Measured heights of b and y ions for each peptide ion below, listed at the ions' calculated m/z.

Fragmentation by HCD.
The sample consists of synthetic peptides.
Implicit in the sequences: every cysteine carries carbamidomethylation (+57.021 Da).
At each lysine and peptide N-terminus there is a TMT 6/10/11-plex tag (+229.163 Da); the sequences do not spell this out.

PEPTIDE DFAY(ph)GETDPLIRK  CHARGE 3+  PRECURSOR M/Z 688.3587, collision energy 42
323.234 [1%] = y3++
345.197 [21%] = b1
376.276 [12%] = y1
379.776 [1%] = y4++
428.303 [100%] = y5++
492.266 [9%] = b2
532.377 [1%] = y2
536.340 [1%] = y7++
563.303 [11%] = b3
806.332 [4%] = b4
855.598 [5%] = y5
863.354 [2%] = b5
992.396 [2%] = b6
1208.471 [5%] = b8

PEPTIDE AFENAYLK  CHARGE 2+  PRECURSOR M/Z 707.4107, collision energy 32
301.207 [50%] = b1
376.276 [100%] = y1
448.276 [27%] = b2
489.360 [32%] = y2
577.318 [34%] = b3
652.423 [29%] = y3
691.361 [27%] = b4
723.460 [24%] = y4
762.398 [32%] = b5
837.503 [34%] = y5
925.462 [31%] = b6
966.546 [18%] = y6
1038.546 [25%] = b7
1113.614 [29%] = y7

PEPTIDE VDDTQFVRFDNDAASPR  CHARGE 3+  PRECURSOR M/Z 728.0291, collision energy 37
175.119 [31%] = y1
272.172 [31%] = y2
329.239 [18%] = b1
359.204 [10%] = y3
430.241 [10%] = y4
444.266 [30%] = b2
501.278 [100%] = y5
559.292 [57%] = b3
574.776 [2%] = y10++
595.822 [10%] = b8++
616.305 [8%] = y6
624.310 [3%] = y11++
660.340 [13%] = b4
697.844 [3%] = y12++
726.870 [25%] = b10++
730.348 [31%] = y7
761.873 [2%] = y13++
783.891 [3%] = b11++
788.399 [26%] = b5
812.397 [30%] = y14++
841.405 [46%] = b12++
845.375 [8%] = y8
869.911 [10%] = y15++
876.923 [10%] = b13++
912.442 [8%] = b14++
927.424 [5%] = y16++
935.467 [10%] = b6
955.958 [5%] = b15++
992.443 [13%] = y9
1004.484 [5%] = b16++
1034.536 [3%] = b7

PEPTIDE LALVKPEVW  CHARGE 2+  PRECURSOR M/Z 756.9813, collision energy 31
205.097 [2%] = y1
304.166 [4%] = y2
343.254 [31%] = b1
414.291 [27%] = b2
492.355 [58%] = b5++
527.375 [29%] = b3
530.261 [11%] = y4
540.881 [1%] = b6++
605.402 [100%] = b7++
626.444 [29%] = b4
654.936 [85%] = b8++
887.519 [33%] = y5
983.702 [18%] = b5
986.587 [24%] = y6
1099.671 [20%] = y7
1170.708 [39%] = y8

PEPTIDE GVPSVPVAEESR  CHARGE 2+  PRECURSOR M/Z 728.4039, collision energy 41
175.119 [26%] = y1
262.151 [49%] = y2
287.192 [100%] = b1
386.260 [62%] = b2
391.194 [18%] = y3
394.201 [2%] = y7++
483.313 [3%] = b3
520.236 [4%] = y4
570.345 [36%] = b4
591.273 [8%] = y5
669.413 [42%] = b5
690.342 [3%] = y6
766.466 [1%] = b6
787.394 [31%] = y7
865.534 [4%] = b7
886.463 [5%] = y8
936.572 [2%] = b8
973.495 [7%] = y9
1065.614 [1%] = b9
1070.548 [54%] = y10
1169.616 [4%] = y11